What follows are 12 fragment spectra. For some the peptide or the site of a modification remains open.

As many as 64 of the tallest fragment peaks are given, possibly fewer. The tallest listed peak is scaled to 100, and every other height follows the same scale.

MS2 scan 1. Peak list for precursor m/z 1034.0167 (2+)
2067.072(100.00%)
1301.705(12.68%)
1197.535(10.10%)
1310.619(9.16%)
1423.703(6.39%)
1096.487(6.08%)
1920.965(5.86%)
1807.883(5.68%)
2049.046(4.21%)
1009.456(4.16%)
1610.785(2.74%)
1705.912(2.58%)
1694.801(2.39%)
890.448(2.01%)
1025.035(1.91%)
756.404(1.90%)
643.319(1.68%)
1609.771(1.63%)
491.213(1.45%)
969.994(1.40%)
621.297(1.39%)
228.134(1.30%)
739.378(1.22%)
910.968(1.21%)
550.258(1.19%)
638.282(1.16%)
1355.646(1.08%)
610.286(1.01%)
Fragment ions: y_9 1096.487 | y_14 iso1 1610.785 | y_14 1609.771
Best match: AKQEKVSAQC(+57.02)LSEIEM(+15.99)AK at M+1 (60%); alternatively none of these (40%)

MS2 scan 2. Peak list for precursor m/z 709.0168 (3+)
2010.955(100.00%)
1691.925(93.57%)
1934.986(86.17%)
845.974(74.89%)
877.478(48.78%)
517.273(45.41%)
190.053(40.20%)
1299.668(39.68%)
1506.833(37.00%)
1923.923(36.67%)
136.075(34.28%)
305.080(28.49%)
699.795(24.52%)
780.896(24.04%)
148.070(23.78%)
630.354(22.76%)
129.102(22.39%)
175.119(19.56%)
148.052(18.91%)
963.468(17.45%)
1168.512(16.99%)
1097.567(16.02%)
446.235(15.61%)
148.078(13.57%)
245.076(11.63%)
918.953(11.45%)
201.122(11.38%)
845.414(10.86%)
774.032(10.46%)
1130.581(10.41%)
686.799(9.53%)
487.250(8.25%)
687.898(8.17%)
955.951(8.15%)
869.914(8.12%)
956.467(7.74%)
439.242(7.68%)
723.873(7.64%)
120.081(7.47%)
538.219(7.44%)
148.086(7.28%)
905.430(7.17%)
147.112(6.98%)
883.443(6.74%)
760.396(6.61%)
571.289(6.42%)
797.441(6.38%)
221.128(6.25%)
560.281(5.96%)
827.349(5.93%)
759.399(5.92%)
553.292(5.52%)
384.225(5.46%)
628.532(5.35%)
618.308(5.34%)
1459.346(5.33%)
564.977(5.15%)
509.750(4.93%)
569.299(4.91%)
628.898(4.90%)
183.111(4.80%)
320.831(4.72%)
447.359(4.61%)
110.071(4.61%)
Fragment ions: y_18 2010.955 | y_12 1299.668 | y_17 1923.923 | y_14 2+ 780.896 | y_1 175.119 | y_16 2+ 918.953 | b_2 201.122 | y_15 2+ 845.414 | y_13 2+ 723.873 | immonium F 120.081 | b_2-H2O 183.111
Best match: ISSFENFGSSQLPDRGVQR at M+1 (90%)
Intensity explained: 23%
Cleavages seen: 8 of 18
Order not shown by the fragments: G8-Q18

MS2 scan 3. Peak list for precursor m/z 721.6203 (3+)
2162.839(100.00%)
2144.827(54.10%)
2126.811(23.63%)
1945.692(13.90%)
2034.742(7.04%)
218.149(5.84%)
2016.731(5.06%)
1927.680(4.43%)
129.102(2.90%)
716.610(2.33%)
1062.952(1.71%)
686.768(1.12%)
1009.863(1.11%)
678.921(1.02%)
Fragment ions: prec 2162.839 | b_19 1945.692 | y_20 2034.742 | y_2 218.149 | b_20 2016.731 | b_19-H2O 1927.680 | y_1-H2O 129.102 | y_20 3+ 678.921
Best match: KGTGDC(+57.02)SDEEVDGKADGADAK plus a calcium ion in place of two protons (+37.947 Da), site not determined (40%); alternatively none of these (60%)

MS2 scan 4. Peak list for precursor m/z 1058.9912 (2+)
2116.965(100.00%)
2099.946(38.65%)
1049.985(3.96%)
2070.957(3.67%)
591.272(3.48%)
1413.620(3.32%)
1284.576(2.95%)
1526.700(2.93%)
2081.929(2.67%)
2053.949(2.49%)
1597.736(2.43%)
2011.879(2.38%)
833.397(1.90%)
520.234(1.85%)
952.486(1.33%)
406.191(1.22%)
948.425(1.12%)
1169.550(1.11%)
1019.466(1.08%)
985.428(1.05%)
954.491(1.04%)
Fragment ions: prec 2116.965 | prec-H2O 2+ 1049.985 | y_6 591.272 | b_12 1413.620 | b_11 1284.576 | b_13 1526.700 | b_14 1597.736 | y_8 833.397 | y_5 520.234 | y_4 406.191 | y_9 948.425 | b_10 1169.550 | y_10 1019.466 | b_8 985.428
Best match: QAQQERDELADEIANSS(+27.99)GK (20%); alternatively QAQQERDELADEIANS(+27.99)SGK (20%); alternatively none of these (60%)

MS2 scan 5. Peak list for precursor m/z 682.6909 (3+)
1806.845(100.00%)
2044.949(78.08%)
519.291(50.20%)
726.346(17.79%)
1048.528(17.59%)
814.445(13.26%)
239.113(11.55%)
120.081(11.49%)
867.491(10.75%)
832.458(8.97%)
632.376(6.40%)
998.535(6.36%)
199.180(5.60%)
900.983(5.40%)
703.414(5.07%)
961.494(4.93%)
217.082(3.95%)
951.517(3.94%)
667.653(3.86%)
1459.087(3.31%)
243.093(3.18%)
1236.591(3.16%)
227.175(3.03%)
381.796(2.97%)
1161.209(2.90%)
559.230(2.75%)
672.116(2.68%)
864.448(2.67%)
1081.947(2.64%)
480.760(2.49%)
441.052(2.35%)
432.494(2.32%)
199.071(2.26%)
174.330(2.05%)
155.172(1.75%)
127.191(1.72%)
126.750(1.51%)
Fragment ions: y_5 519.291 | y_10 1048.528 | y_8-H2O 814.445 | immonium F 120.081 | b_9 867.491 | y_8 832.458 | y_6 632.376 | b_10 998.535 | a_2 199.180 | y_7 703.414 | y_9 961.494 | y_12 1236.591 | b_2 227.175
Best match: IIGLDQVAGMSET(+27.99)ALPGAFK (40%); alternatively none of these (60%)

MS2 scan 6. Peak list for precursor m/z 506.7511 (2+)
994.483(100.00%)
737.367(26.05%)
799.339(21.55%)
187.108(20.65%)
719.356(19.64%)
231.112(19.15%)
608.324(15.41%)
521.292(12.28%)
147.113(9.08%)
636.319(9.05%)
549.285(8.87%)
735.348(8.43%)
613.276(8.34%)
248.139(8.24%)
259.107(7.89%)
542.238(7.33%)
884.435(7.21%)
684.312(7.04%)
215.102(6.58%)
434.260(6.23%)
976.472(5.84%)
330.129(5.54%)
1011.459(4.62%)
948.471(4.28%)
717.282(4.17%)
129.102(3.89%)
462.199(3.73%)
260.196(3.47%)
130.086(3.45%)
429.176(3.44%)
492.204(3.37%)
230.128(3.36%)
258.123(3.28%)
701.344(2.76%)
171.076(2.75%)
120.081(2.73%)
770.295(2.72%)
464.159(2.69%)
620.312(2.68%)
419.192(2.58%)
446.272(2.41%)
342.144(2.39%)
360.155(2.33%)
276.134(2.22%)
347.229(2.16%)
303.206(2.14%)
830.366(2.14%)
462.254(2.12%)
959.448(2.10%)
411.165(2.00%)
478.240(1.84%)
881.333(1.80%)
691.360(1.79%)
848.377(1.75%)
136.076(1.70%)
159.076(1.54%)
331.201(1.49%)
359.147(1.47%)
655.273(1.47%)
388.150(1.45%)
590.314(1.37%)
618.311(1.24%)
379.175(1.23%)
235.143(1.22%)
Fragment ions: y_7 737.367 | y_7-H2O 719.356 | y_6 608.324 | y_5 521.292 | y_1 147.113 | a_2 248.139 | b_2-NH3 259.107 | y_8 884.435 | y_4 434.260 | y_1-H2O 129.102 | y_2 260.196 | y_1-NH3 130.086 | b_4 492.204 | b_2-H2O 258.123 | immonium F 120.081 | b_2 276.134 | y_3 347.229 | b_8-H2O 848.377 | b_3-NH3 388.150 | y_6-H2O 590.314
Best match: QFT(+27.99)SSSSIK (45%); alternatively QFTS(+27.99)SSSIK (25%); alternatively QFTSS(+27.99)SSIK (10%); alternatively QFTSSS(+27.99)SIK (5%)

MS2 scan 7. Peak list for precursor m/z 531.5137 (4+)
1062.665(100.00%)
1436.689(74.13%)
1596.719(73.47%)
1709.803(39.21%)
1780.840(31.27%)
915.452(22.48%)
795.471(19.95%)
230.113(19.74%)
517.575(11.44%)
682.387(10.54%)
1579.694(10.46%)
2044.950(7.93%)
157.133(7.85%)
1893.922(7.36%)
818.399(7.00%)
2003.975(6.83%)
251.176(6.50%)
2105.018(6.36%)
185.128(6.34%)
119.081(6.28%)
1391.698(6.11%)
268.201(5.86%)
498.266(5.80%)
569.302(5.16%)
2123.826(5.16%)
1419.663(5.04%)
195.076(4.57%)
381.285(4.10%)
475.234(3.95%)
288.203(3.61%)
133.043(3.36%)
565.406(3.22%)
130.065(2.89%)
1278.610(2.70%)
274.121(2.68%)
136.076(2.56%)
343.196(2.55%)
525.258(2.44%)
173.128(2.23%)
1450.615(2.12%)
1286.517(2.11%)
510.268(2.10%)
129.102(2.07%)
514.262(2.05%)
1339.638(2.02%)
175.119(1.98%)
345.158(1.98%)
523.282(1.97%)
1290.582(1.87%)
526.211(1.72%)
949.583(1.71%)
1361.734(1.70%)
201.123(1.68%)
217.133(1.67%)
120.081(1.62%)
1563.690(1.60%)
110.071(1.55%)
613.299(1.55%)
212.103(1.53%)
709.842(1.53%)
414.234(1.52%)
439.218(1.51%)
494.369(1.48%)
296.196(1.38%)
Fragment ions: y_11 1436.689 | y_12 1596.719 | y_13 1709.803 | y_14 1780.840 | b_2 230.113 | y_12-NH3 1579.694 | int(IA-CO) 157.133 | y_15 1893.922 | y_16-H2O 2003.975 | int(IA) 185.128 | y_11-NH3 1419.663 | immonium C(cam) 133.043 | int(IC(+57.02)) 274.121 | immonium Y 136.076 | b_3 343.196 | y_1-H2O 129.102 | y_10 1339.638 | int(AIC(+57.02)) 345.158 | immonium H 110.071 | y_9 2+ 613.299 | b_2-H2O 212.103 | y_11-H2O 2+ 709.842 | b_4 414.234 | y_3 439.218
Best match: TQIAIC(+57.02)PNNHEVH(+57.02)IYEK (30%); alternatively TQIAIC(+57.02)PNNH(+57.02)EVHIYEK (30%); alternatively TQIAIC(+57.02)PNNHE(+57.02)VHIYEK (10%); alternatively none of these (30%)

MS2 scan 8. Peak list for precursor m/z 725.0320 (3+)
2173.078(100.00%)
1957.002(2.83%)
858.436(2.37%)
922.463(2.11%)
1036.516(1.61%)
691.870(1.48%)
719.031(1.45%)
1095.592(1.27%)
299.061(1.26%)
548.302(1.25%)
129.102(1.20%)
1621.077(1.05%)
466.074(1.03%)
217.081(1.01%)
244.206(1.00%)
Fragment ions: prec 2173.078 | y_16 1957.002 | y_15 2+ 922.463 | y_17 2+ 1036.516 | prec-H2O 3+ 719.031 | b_2 217.081
Best match: TDLEMQIEGLKEELAYLR with a sodium ion in place of a proton (+21.982 Da); the site is not settled (40%); alternatively none of these (60%)

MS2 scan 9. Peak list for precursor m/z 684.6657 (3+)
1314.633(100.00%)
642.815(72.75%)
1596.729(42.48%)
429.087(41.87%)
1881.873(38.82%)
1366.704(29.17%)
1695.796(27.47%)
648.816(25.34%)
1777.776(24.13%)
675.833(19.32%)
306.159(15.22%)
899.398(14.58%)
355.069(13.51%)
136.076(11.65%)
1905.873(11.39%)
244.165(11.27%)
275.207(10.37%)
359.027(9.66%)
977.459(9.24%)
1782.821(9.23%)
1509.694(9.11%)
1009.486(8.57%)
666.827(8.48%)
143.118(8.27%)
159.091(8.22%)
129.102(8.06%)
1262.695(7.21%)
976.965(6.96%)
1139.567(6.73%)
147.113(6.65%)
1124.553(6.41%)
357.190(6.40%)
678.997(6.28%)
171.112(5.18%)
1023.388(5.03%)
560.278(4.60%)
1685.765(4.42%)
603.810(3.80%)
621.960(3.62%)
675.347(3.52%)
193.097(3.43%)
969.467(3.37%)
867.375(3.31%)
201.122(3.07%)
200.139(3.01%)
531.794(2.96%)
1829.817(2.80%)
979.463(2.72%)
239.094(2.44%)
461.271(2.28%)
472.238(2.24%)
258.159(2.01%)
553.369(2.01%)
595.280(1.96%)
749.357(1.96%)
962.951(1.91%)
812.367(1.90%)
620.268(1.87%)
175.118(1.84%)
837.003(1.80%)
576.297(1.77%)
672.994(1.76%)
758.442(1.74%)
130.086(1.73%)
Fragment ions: y_14 1596.729 | y_16 1881.873 | y_15 1695.796 | b_16 1777.776 | b_17 1905.873 | y_2 275.207 | y_17 2+ iso1 977.459 | y_13 1509.694 | a_2 143.118 | immonium W 159.091 | y_1-H2O 129.102 | y_17 2+ 976.965 | y_1 147.113 | b_3 357.190 | b_2 171.112 | y_4 461.271 | y_5 576.297 | y_1-NH3 130.086
Best match: VAWVSHDSTVC(+57.02)LVDADKK plus a sodium ion in place of a proton (+21.982 Da), site not determined (90%)

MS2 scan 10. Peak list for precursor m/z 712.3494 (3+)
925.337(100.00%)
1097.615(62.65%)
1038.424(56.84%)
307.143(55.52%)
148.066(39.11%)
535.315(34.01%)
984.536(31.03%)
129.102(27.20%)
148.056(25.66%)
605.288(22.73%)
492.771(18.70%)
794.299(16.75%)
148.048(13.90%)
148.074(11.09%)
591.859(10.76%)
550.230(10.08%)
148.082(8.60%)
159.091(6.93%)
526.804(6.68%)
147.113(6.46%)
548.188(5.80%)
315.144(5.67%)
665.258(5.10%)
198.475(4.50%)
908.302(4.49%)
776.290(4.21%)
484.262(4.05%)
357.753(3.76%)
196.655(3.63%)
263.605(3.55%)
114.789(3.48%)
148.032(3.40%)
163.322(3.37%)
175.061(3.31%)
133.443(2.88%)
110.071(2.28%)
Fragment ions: y_7 925.337 | b_9 1097.615 | y_8 1038.424 | y_2 307.143 | b_8 984.536 | y_1-H2O 129.102 | b_8 2+ 492.771 | y_6 794.299 | y_4 550.230 | y_1 147.113 | y_5 665.258 | y_6-H2O 776.290 | b_8-NH3 2+ 484.262
Best match: LKKLEEDQIIMEDQN(+0.98)C(+57.02)K (95%)
Intensity explained: 63%
Cleavages seen: 8 of 16
Order not shown by the fragments: L1-Q8, Q14-N15

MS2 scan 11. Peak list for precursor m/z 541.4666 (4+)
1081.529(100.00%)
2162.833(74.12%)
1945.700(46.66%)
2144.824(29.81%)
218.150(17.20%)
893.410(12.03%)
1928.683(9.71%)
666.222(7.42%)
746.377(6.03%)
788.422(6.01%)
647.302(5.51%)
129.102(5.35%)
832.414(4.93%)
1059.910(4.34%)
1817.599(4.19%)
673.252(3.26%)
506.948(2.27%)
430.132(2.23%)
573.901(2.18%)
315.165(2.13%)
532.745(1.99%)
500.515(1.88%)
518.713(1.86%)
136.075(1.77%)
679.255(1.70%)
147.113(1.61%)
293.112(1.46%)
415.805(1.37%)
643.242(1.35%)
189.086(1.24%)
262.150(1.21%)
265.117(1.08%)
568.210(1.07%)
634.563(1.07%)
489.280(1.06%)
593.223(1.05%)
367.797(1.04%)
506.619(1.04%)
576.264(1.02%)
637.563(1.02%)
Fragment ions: prec 2162.833 | b_19 1945.700 | y_2 218.150 | b_19-NH3 1928.683 | b_12 2+ 666.222 | y_7 647.302 | y_1-H2O 129.102 | y_9 832.414 | b_8 2+ 430.132 | y_3-H2O 315.165 | y_1 147.113 | b_16 3+ 568.210 | y_6 576.264
Best match: KGTGDC(+57.02)SDEEVDGKADGADAK and a calcium ion in place of two protons (+37.947 Da), position not fixed by the fragments (40%); alternatively none of these (60%)

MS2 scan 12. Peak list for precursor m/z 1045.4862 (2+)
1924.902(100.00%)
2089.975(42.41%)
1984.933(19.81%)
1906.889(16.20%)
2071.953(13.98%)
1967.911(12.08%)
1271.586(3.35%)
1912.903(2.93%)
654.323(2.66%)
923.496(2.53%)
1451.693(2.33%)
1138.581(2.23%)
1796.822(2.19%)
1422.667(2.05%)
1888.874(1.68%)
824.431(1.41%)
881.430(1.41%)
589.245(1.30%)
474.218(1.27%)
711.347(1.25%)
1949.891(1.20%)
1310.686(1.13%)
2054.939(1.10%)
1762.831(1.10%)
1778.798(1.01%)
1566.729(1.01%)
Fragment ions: none made
Best match: no peptide assigned

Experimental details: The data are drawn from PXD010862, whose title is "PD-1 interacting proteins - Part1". Origin (species): Mus musculus. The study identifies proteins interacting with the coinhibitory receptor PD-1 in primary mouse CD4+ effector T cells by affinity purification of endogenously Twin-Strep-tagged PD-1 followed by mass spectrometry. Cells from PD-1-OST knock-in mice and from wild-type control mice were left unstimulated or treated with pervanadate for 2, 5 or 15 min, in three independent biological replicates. The protease used was trypsin. Mass spectrometer used: Orbitrap Fusion Lumos. Note that fragments of known charge are reported as if singly charged.